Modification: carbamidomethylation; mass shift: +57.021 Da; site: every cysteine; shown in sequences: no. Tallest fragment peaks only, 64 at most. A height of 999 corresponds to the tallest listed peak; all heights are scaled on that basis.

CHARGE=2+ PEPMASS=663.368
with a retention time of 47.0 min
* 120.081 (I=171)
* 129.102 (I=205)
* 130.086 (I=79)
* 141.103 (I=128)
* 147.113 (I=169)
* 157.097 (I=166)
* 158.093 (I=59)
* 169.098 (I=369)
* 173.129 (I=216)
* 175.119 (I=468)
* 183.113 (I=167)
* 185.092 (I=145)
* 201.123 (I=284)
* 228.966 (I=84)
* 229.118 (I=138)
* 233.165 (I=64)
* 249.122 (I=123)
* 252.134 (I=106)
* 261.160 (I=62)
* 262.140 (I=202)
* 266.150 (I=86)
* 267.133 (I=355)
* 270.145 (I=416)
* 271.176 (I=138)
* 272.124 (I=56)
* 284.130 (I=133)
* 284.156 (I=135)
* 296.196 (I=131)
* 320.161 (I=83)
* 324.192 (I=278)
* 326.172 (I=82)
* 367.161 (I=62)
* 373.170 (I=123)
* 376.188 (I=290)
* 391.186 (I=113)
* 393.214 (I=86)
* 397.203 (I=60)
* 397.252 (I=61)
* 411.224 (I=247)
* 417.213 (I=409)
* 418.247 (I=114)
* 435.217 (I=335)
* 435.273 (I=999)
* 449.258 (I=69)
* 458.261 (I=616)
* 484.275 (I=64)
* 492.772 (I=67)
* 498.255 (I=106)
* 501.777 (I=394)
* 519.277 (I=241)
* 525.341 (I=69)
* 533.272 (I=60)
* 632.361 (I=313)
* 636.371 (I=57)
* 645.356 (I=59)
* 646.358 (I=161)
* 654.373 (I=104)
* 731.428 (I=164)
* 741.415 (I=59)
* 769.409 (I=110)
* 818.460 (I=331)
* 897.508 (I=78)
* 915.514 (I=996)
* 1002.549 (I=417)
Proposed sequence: (pyro)-QVISPSVLKEDK 99%
Formula: C59H100N14O20; Theoretical neutral mass: 1324.7238 Da; Share of listed intensity explained: 50%; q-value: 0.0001; Stretches of unproven order: Q1-I3
Annotation: 129.102 -> y1-H2O; 130.086 -> y1-NH3; 147.113 -> y1; 157.097 -> internal SP-CO; 173.129 -> internal IS-CO; 183.113 -> a2; 185.092 -> internal SP; 201.123 -> internal IS; 262.140 -> y2; 272.124 -> internal SPS; 296.196 -> a3; 324.192 -> b3; 373.170 -> y3-H2O; 391.186 -> y3; 393.214 -> b4-H2O; 411.224 -> b4; 449.258 -> y8-H2O++; 458.261 -> y8++; 492.772 -> y9-H2O++; 501.777 -> y9++; 519.277 -> y4; 525.341 -> internal PSVLK; 632.361 -> y5; 731.428 -> y6; 818.460 -> y7; 897.508 -> y8-H2O; 915.514 -> y8; 1002.549 -> y9

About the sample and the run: Sample details: organism: Metallosphaera javensis; material: whole cells; treatment: none (host monoculture). The protease here was trypsin. Mass spectrometer Orbitrap Exploris 480, fragmentation HCD.